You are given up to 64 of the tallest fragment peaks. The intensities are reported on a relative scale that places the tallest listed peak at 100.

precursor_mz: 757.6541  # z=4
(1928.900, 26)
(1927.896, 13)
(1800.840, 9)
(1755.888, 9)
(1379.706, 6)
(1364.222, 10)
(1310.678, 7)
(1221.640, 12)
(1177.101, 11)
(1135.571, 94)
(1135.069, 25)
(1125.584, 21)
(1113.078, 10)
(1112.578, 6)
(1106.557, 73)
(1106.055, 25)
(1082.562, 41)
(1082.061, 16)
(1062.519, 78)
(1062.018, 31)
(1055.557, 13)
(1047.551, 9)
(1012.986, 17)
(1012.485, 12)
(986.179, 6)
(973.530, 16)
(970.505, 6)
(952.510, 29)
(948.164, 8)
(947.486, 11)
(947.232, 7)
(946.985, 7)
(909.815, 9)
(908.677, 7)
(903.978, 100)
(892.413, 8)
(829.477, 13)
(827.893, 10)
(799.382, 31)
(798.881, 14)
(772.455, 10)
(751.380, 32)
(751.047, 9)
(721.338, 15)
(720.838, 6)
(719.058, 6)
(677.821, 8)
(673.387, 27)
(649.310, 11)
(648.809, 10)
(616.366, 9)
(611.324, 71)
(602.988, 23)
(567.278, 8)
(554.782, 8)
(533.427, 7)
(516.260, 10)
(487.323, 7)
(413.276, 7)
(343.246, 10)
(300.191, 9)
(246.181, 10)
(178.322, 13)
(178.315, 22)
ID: GLDHPWALAFLPDQQGFLVTELPGHLR
Confidence in the match: 60%
Measured neutral mass: 3026.587 Da
Interpreted peaks: b10²⁺ 554.782; y16³⁺ 602.988; b11²⁺ 611.324; y16²⁺ 903.978; z17²⁺ 952.510; c20²⁺ 1112.578; c20²⁺ iso1 1113.078; c10 1125.584; c21²⁺ 1177.101; b11 1221.640; c24²⁺ 1310.678

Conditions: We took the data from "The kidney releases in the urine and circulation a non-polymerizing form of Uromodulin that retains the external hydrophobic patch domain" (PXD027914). Sample details: organism: Homo sapiens; method: Orbitrap Fusion Lumos, trypsin digest, EThcD. Digestion: trypsin. Fragmentation type: EThcD.